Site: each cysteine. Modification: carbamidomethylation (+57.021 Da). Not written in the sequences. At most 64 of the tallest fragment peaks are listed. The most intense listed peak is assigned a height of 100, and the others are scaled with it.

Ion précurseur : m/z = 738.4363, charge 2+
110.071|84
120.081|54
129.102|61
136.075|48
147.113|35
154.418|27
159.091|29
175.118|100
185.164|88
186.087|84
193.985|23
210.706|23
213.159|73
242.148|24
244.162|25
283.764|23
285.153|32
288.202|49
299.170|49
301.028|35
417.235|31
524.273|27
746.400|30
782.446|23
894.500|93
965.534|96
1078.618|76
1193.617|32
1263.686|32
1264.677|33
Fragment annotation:
175.118 y(1)+ +R
288.202 y(2)+ +I
417.235 y(3)+ +E
894.500 y(8)+
965.534 y(9)+ +A
1078.618 y(10)+ +L
1263.686 y(12)+ +GQ
213.159 b(2)+ +LV
185.164 a(2)+
186.087 internal GQ
242.148 internal QL
285.153 internal VGQ
299.170 internal GQL
110.071 H immonium
Best candidate: LVGQLAGGILHEIR (strong, 90%)
Modified residues: none; Formula: C66H114N20O18; Error: -2.7 ppm; Intensity explained: 63%; Organism: Nitrospira moscoviensis; Neutral mass: 1474.858 Da

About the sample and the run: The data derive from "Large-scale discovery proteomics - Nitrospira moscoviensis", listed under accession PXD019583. Biological source: Nitrospira moscoviensis. Conditions of this sample: run type: fraction series; strain: M-1; genome: NZ_CP011801.1; material: cells; medium: NOB mineral salts medium with nitrite; setting: membrane bioreactor, steady state; extract: soluble protein fraction, high pH reversed-phase fractionated; fraction: high pH fraction 8. Digested with trypsin. For these measurements the instrument was Q Exactive.